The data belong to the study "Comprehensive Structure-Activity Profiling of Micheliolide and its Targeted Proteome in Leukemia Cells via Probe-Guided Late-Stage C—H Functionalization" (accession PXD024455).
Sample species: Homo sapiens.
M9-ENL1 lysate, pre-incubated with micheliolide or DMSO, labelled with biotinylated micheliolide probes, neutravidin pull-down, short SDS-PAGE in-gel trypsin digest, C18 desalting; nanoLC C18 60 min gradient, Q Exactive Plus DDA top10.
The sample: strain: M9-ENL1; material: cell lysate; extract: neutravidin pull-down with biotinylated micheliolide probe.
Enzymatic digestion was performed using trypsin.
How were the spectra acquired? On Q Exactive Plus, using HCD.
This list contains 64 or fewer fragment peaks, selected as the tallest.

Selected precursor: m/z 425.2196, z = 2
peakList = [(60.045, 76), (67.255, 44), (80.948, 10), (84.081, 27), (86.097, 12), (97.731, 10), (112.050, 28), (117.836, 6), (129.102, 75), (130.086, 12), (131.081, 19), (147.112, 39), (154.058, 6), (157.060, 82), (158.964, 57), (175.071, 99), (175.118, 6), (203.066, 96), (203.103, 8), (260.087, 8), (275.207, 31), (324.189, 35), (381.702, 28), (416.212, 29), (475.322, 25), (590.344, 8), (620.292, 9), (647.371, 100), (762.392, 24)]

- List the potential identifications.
  SDGDSIKK
Confidence: 99%

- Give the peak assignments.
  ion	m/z
a1	60.045
immonium K-NH3	84.081
immonium L/I	86.097
y1-H2O	129.102
y1-NH3	130.086
y1	147.112
a2	175.071
b2	203.066
b3	260.087
y2	275.207
y6++	324.189
y7++	381.702
prec-H2O++	416.212
y4	475.322
y5	590.344
y6	647.371
y7	762.392

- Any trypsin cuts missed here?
  1 in total, after K7.

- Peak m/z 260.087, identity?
  What appears at m/z 260.087 is b3, namely the first 3 residues (SDG), charge 1+.

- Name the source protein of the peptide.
  Cleavage and polyadenylation specificity factor subunit 2 (CPSF2, Q9P2I0), residues 544 to 551.